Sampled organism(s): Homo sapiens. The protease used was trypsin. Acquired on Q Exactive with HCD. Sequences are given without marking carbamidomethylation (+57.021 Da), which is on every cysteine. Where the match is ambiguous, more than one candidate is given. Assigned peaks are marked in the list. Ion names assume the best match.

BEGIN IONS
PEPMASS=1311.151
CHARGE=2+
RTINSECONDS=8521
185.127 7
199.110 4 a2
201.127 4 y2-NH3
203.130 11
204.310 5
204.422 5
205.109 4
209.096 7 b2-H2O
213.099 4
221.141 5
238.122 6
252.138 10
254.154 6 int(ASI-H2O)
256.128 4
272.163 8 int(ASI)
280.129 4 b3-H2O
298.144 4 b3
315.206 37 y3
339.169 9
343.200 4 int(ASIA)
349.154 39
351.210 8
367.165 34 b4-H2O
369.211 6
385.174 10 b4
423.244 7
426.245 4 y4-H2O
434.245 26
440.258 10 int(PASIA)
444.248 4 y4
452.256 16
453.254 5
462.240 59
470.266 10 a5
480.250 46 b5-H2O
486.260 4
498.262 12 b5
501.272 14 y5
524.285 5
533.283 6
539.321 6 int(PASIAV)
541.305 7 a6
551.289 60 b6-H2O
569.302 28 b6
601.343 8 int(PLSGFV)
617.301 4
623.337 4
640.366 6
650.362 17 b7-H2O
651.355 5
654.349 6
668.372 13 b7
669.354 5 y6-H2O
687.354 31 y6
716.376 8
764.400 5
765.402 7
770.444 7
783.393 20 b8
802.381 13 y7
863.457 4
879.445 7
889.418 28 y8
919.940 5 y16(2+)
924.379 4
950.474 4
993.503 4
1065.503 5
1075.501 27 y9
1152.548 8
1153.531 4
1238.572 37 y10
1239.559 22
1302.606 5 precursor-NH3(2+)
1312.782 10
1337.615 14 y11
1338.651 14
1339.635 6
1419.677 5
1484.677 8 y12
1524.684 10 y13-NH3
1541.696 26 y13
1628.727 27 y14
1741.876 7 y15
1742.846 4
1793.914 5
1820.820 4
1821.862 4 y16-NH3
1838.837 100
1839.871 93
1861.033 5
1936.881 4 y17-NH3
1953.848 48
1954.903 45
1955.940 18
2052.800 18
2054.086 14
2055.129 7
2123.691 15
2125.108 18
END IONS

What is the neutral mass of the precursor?
First m/z − 1.00728, then × 2: 2620.287 Da.

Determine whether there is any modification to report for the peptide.
Nope.

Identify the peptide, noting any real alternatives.
1. EPASIAVDPLSGFVYWSDWGEPAK	99%

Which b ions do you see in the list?
b3, b4, b5, b6, b7 and b8.

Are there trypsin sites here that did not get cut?
No, none.